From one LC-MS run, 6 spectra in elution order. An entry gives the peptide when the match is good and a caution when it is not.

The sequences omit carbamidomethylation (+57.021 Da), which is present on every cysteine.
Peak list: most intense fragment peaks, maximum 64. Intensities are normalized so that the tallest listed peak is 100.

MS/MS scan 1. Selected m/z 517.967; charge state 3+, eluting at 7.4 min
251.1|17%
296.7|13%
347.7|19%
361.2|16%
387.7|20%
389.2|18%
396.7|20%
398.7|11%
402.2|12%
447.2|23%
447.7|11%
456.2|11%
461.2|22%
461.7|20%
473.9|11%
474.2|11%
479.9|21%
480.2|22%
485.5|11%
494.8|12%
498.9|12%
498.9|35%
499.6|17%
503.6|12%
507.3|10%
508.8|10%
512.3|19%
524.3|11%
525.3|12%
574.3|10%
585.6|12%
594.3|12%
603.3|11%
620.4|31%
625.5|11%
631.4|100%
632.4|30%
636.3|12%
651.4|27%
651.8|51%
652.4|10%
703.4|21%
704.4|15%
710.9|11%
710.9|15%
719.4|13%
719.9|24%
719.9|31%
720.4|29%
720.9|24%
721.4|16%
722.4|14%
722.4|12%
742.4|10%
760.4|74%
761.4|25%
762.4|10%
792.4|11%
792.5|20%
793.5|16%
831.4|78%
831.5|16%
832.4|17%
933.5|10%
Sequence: IHKQLTAELEK(gg)K
Certainty: very high, 99%
Next best: none
Intensity explained: 47%; From protein: 40S ribosomal protein S7 (A0A7L5NT10); Order not shown by the fragments: K3-Q4, L9-E10, K11-K12
Fragment ions:
389.2 → y2
631.4 → y4
760.4 → y5
831.4 → y6
651.8 → y10(2+)
719.9 → y11(2+)
251.1 → b2
507.3 → b4
620.4 → b5
792.5 → b7
396.7 → b7(2+)
461.2 → b8(2+)
742.4 → y5-H2O
603.3 → b5-NH3
361.2 → b6(2+) or b3-H2O
703.4 → b11(2+) or b6-H2O
512.3 → p-H2O(3+)
632.4 → y4 iso1
761.4 → y5 iso1

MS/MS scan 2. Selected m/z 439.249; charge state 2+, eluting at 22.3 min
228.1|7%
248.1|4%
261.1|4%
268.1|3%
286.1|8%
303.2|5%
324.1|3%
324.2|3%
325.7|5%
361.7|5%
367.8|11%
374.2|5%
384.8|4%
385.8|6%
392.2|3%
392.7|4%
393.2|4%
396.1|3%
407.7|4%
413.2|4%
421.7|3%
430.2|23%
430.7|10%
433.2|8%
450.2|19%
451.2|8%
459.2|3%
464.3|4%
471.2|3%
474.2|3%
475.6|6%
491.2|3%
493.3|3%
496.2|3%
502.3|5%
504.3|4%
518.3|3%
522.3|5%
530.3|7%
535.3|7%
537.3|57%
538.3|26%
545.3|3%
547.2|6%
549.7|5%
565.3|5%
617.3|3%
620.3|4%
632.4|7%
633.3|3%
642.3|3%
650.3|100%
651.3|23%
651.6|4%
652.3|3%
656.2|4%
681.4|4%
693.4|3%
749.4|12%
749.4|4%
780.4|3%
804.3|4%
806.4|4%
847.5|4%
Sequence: QVLSFGAR
Certainty: very high, 99%
Next best: none
Intensity explained: 54%; From protein: Ubiquinol-cytochrome-c reductase complex core protein I, mitochondrial (P43264); Order not shown by the fragments: G6-R8
Fragment ions:
303.2 → y3
450.2 → y4
537.3 → y5
650.3 → y6
749.4 → y7
286.1 → y3-NH3
433.2 → y4-NH3
324.2 → b3-NH3
430.2 → p-H2O(2+)
538.3 → y5 iso1
651.3 → y6 iso1

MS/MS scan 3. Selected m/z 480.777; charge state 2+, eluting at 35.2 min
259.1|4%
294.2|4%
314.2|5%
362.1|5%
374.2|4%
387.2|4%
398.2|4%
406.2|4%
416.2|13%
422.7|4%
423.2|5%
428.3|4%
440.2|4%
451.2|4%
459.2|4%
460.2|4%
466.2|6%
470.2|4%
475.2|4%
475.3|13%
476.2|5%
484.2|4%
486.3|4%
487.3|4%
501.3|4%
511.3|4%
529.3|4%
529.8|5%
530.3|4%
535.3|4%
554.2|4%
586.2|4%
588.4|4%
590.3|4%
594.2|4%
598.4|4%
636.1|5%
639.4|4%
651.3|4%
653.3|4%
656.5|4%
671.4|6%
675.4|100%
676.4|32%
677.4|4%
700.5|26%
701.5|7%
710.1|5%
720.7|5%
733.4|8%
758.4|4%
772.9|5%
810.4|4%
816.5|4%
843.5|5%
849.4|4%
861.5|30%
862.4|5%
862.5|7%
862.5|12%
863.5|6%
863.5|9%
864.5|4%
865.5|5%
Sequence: VWSLTNLK
Certainty: very high, 99%
Next best: none
Intensity explained: 42%; From protein: 40S small subunit ribosomal protein RACK1 (A0A7L5NWI3); Order not shown by the fragments: N6-K8
Fragment ions:
374.2 → y3
475.3 → y4
588.4 → y5
675.4 → y6
861.5 → y7
486.3 → b4
843.5 → y7-H2O
476.2 → y4 iso1
676.4 → y6 iso1
862.4 → y7 iso1

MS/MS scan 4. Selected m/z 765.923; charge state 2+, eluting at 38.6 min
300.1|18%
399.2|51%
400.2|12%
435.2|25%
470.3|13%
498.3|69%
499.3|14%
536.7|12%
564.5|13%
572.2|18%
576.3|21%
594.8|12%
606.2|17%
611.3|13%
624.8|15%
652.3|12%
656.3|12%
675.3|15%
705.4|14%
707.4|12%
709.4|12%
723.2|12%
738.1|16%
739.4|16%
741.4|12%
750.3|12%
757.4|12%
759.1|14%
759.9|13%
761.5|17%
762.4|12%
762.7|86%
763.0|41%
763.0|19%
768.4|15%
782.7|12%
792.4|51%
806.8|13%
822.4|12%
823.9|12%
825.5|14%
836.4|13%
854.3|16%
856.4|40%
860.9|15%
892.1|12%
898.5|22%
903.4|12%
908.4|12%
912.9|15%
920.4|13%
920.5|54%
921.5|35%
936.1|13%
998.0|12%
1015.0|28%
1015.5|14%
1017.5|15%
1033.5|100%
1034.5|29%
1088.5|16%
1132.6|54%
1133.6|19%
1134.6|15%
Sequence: AVEVVLQSLTEQSK
Certainty: high, 90%
Next best: none
Intensity explained: 43%; From protein: Chaperonin CPN60, mitochondrial (HSP60, Q39727); Order not shown by the fragments: A1-E3, L9-K14
Fragment ions:
705.4 → y6
792.4 → y7
920.5 → y8
1033.5 → y9
1132.6 → y10
300.1 → b3
399.2 → b4
498.3 → b5
611.3 → b6
739.4 → b7
903.4 → y8-NH3
1015.5 → y9-H2O
470.3 → a5
400.2 → b4 iso1
499.3 → b5 iso1
921.5 → y8 iso1
1034.5 → y9 iso1
1133.6 → y10 iso1

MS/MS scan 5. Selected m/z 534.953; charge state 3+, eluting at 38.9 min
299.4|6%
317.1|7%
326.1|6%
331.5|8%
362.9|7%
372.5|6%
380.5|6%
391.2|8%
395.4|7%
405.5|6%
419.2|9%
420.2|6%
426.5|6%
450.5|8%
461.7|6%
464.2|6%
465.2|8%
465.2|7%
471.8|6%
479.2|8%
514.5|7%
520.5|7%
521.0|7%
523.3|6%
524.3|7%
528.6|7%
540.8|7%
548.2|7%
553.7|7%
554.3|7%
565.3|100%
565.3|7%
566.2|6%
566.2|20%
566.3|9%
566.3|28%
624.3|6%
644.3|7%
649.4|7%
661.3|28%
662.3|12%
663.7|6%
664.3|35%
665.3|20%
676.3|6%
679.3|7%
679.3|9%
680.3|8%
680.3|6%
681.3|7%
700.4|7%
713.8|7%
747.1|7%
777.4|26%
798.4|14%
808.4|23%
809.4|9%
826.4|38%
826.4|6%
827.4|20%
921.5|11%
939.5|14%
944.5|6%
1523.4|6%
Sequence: ELEHGIFLVTGPYK
Certainty: very high, 99%
Next best: none
Intensity explained: 51%; From protein: 60S large subunit ribosomal protein eL6 (A0A7L5NZW5); Order not shown by the fragments: E1-G5, G11-K14
Fragment ions:
464.2 → y4
565.3 → y5
664.3 → y6
777.4 → y7
566.3 → b5
679.3 → b6
826.4 → b7
939.5 → b8
661.3 → b6-H2O
808.4 → b7-H2O
921.5 → b8-H2O
798.4 → a7
662.3 → b6-H2O iso1
665.3 → y6 iso1
809.4 → b7-H2O iso1

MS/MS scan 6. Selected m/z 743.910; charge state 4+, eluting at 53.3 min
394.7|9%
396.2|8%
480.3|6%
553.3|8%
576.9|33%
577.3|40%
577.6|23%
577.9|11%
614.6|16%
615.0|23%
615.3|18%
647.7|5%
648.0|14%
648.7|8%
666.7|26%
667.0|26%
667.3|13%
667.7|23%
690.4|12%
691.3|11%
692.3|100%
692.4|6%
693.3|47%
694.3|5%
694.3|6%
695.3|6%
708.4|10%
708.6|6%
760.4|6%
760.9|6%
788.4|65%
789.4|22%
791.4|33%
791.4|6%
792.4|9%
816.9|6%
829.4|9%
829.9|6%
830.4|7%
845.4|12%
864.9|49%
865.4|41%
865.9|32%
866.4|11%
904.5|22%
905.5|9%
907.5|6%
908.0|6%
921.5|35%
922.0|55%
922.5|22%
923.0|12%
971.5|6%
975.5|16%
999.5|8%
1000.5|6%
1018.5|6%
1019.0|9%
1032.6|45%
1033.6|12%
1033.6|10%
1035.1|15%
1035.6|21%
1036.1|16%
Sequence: MRIAEVYHGRLAM(ox)LAIVGALVPDYLGK
Certainty: low, 45%
Next best: M(ox)RIAEVYHGRLAMLAIVGALVPDYLGK, low, 45%
Same sequence; the site is what is uncertain.
From protein: Chloroplast light-harvesting complex I protein Lhca1 (A4QPI5)
Fragment ions under the best match:
480.3 → y4
692.3 → y6
791.4 → y7
396.2 → y7(2+)
904.5 → y8
975.5 → y9
1032.6 → y10
788.4 → y15(2+)
1000.5 → b8
829.4 → b14(2+)
864.9 → b15(2+)
576.9 → b15(3+)
922.0 → b16(2+)
615.0 → b16(3+)
648.0 → b17(3+)
999.5 → b18(2+)
667.0 → b18(3+)
1035.6 → b19(2+)
845.4 → b7-H2O
905.5 → y8 iso1
1033.6 → y10 iso1

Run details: Organism(s): Euglena gracilis. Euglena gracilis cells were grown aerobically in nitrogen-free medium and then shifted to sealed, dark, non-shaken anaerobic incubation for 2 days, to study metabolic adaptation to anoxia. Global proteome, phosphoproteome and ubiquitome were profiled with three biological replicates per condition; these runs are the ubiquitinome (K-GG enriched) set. Sample details: strain: NIES-48; material: cells; treatment: anaerobic (sealed, dark, no shaking, 2 days); medium: nitrogen-free modified Cramer-Myers medium pH 3.5; extract: K-epsilon-GG ubiquitin remnant peptide enrichment; method: timsTOF HT, 60 min gradient, DDA. The protein sample was treated with trypsin for digestion. Low-resolution MS/MS; allow 0.5 m/z on fragment masses.